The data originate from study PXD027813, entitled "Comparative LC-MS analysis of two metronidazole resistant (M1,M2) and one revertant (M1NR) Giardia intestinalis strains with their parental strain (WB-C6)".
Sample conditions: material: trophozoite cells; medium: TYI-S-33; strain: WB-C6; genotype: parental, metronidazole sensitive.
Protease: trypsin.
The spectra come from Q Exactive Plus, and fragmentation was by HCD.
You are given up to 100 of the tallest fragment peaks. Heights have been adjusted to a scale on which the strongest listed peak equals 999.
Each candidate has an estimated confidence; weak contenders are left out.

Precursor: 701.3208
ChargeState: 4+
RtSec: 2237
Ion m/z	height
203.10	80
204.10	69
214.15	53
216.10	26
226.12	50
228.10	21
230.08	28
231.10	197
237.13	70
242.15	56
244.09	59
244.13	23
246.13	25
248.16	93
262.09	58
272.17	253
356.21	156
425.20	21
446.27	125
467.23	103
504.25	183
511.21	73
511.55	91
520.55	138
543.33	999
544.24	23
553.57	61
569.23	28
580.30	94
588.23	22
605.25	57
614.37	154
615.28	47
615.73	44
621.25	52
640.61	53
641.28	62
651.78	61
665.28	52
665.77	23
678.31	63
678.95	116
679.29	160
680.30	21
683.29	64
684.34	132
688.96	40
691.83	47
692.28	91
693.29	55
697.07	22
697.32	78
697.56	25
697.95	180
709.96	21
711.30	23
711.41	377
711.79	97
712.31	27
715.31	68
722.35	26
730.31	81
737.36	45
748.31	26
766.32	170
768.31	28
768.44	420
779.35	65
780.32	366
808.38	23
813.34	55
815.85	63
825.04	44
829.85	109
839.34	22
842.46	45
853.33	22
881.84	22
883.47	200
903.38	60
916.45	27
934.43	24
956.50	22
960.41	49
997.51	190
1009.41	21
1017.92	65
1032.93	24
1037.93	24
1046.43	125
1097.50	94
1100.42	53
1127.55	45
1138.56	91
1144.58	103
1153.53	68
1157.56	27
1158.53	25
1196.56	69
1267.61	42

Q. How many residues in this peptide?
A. It has 26 residues.

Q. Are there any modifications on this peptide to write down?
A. Yes, it carries carbamidomethylation on C5 and carbamidomethylation on C8.

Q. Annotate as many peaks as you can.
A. 446.27 [y4+], 543.33 [y5+ +P], 272.17 [y5++], 614.37 [y6+ +A], 711.41 [y7+ +P], 356.21 [y7++], 768.44 [y8+ +G], 883.47 [y9+ +D], 997.51 [y10+ +N], 1144.58 [y11+ +F], 779.35 [y22+++], 825.04 [y23+++ +H], 231.10 [b2+ +TE], 467.23 [b4+ +VH], 1100.42 [b10+], 711.79 [b13++ +HQG], 780.32 [b14++ +H], 520.55 [b14+++], 829.85 [b15++ +V], 553.57 [b15+++], 903.38 [b16++ +F], 960.41 [b17++ +N], 640.61 [b17+++], 1017.92 [b18++ +D], 678.95 [b18+++], 1046.43 [b19++ +G], 697.95 [b19+++], 730.31 [b20+++ +P], 1127.55 [y11-NH3+], 1009.41 [b18-NH3++], 1037.93 [b19-NH3++], 203.10 [a2+], 697.07 [parent-NH3++++], 226.12 [GPA internal], 230.08 [ND internal], 237.13 [VH internal], 679.29 [b18+++ iso1]

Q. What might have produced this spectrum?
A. TEVHC(cam)ANC(cam)GAHQGHVFNDGPAPTGLR, 99%

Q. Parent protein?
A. Peptide-methionine (R)-S-oxide reductase (GL50803_005180, A8BI72, Giardia intestinalis), residues 117 to 142.

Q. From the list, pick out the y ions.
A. y4, y5, y6, y7, y8, y9, y10, y11, y22 and y23.

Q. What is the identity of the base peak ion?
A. m/z 543.33, ion y5+, the last 5 residues (PTGLR), charge 1+.